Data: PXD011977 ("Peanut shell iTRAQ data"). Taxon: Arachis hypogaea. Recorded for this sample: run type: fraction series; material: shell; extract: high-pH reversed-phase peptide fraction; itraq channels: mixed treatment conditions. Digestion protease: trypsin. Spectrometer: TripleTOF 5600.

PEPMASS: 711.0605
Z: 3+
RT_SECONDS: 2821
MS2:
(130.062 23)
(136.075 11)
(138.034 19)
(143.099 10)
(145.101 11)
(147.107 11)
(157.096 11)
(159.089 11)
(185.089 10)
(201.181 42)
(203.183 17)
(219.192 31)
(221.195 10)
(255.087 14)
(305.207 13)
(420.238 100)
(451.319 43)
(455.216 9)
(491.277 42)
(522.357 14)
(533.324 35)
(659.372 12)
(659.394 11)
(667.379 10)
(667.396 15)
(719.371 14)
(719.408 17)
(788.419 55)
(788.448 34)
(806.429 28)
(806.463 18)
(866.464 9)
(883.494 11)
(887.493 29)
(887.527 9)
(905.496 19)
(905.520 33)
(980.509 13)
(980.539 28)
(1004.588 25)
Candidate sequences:
- [iTRAQ8plex]-DLWSVVFPSESEK[iTRAQ8plex]	very high, 99%
Intensity explained: 44%
Bonds covered: 9 of 12
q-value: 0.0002
Order taken from the database: P8-E10, S11-E12
Peak annotations:
mz,ion
451.32,y1
667.40,y3
980.51,y6
420.24,b1
533.32,b2
719.41,b3
806.43,b4
905.50,b5
1004.59,b6
788.42,b4-H2O
887.49,b5-H2O
159.09,imm W